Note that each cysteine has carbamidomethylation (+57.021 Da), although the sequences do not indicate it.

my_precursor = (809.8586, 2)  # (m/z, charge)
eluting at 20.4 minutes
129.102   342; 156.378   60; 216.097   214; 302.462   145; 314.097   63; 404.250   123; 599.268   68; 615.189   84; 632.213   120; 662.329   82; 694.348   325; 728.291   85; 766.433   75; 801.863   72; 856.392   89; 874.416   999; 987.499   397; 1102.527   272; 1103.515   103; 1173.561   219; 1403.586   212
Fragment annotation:
129.102,y1-H2O
216.097,b2
314.097,b3-NH3
404.250,y3
599.268,int PDEEK
615.189,b6-NH3
632.213,b6
662.329,y5
728.291,b13-NH3++
856.392,y7-H2O
874.416,y7
987.499,y8
1102.527,y9
1173.561,y10
First choice: TNDDADLPDEEKEK
How sure: 99%
Also possible: nothing close
Mods: none

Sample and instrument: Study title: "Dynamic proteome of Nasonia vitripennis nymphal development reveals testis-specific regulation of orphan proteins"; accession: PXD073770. Sample source (organism): Nasonia vitripennis. Proteolytic enzyme: trypsin. Data were collected on Q Exactive HF.